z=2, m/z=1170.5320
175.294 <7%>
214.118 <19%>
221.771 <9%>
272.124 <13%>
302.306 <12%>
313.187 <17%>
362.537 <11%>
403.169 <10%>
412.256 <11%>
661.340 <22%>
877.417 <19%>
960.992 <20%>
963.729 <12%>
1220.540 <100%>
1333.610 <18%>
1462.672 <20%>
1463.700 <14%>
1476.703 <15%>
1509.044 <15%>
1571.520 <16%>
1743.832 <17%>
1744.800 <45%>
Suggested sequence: GVDMVVNYELPMDSESYVHR
Estimated probability: 90%
Formula: C101H154N26O34S2; Calculated mass: 2339.0562 Da; Mass error: -2.9 ppm; Intensity explained: 54%; Bonds covered: 7 of 19; Species: Bdellovibrio bacteriovorus; Order taken from the database: G1-D3, V5-Y8, P11-D13, S14-E15, S16-R20
Annotated peaks: 214.118 is internal VN, 272.124 is b3, 313.187 is internal VVN, 403.169 is b4, 661.340 is y5, 877.417 is y7, 1220.540 is y10, 1333.610 is y11, 1462.672 is y12

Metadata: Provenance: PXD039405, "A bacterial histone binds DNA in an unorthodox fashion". Sample details: organism: Bdellovibrio bacteriovorus; material: cells; extract: whole cell extract; method: Q Exactive, HCD, 120 min gradient. Proteins were digested with trypsin. For these spectra the fragmentation method was HCD.